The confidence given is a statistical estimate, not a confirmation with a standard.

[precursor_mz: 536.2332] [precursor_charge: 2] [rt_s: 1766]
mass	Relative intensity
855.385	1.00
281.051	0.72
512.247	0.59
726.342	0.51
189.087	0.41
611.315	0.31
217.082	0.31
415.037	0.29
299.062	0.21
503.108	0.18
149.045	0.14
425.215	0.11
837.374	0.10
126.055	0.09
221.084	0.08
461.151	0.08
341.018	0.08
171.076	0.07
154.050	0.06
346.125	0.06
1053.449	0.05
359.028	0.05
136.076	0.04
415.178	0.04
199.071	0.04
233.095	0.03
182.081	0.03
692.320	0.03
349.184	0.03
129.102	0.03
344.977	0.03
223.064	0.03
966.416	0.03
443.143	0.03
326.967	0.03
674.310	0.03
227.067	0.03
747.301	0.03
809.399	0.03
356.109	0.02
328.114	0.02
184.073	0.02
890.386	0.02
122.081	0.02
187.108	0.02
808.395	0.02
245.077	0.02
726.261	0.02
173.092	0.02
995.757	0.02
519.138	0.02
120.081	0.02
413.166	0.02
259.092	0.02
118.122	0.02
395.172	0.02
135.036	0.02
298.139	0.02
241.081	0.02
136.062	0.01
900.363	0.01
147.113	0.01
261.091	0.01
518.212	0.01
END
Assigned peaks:
182.081,y1 +Y
425.215,y3 +SR
512.247,y4 +S
611.315,y5 +V
726.342,y6 +D
855.385,y7 +E
217.082,b2 +SE
346.125,b3 +E
461.151,b4 +D
890.386,b8
837.374,y7-18
966.416,y8-18
199.071,b2-18
328.114,b3-18
443.143,b4-18
189.087,a2
187.108,VS internal
227.067,ED-18 internal
241.081,EE-18 internal
245.077,ED internal
259.092,EE internal
136.076,Y immonium
Proposed sequence: SEEDVSSRY (99%)
Calculated mass: 1070.4516 Da; Precursor error: +0.2 ppm; Bonds covered: 6 of 8; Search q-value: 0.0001; Protein match: PRKC apoptosis WT1 regulator protein (PAWR, Q96IZ0); Protein positions: 233-241; Species: Homo sapiens; Stretches of unproven order: S1-E2, S7-R8

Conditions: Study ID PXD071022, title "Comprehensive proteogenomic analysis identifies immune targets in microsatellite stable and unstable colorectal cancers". Species: Homo sapiens. Sample conditions: material: primary tumor tissue (sigmoid colon); clinical group: colon adenocarcinoma; extract: HLA class I peptides (W6/32 immunoprecipitation). These are peptides measured without any protease digest. MS/MS acquired on Orbitrap Ascend.